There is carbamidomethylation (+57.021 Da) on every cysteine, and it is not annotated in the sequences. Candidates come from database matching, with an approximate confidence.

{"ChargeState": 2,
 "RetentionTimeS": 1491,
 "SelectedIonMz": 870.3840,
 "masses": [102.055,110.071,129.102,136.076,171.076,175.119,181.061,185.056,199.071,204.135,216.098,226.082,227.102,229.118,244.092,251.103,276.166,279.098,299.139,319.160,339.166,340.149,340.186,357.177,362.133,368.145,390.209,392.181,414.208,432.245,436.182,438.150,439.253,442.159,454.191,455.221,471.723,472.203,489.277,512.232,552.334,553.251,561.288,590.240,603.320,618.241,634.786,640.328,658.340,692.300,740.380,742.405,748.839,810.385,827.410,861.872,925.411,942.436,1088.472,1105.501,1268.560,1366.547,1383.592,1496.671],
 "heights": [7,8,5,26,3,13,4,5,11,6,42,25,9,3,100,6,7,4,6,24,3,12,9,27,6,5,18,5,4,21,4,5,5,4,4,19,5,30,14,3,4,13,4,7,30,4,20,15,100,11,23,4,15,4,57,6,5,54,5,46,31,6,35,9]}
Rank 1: NELDYYDSHNVNTR [very strong, 99%]
Modifications: none
Formula: C73H106N22O28
Calculated monoisotopic mass: 1738.7547 Da
Mass error: -0.7 ppm
Intensity explained: 72%
Protein: Alpha-actinin-4 (ACTN4, O43707)
Species: Homo sapiens
Residues the ladder does not order: N1-E2
Peaks accounted for: {"175.119": "y1", "276.166": "y2", "390.209": "y3", "489.277": "y4", "603.320": "y5", "740.380": "y6", "827.410": "y7", "414.208": "y7^2+", "942.436": "y8", "471.723": "y8^2+", "1105.501": "y9", "553.251": "y9^2+", "1268.560": "y10", "634.786": "y10^2+", "1383.592": "y11", "692.300": "y11^2+", "1496.671": "y12", "748.839": "y12^2+", "244.092": "b2", "357.177": "b3", "472.203": "b4", "810.385": "y7-NH3", "925.411": "y8-NH3", "1088.472": "y9-NH3", "226.082": "b2-H2O", "339.166": "b3-H2O", "340.149": "b3-NH3", "454.191": "b4-H2O", "618.241": "b5-NH3", "216.098": "a2", "861.872": "precursor-NH3^2+", "229.118": "LD internal", "251.103": "DY-CO internal", "279.098": "DY internal", "392.181": "LDY internal", "442.159": "DYY internal", "102.055": "immonium E", "110.071": "immonium H", "136.076": "immonium Y"}

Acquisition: This sample is of Homo sapiens origin. Conditions of this sample: run type: fraction series; strain: HCCLM3; material: cells; health: hepatocellular carcinoma; method: Q Exactive, data-dependent LC-MS/MS. Frag. method: HCD.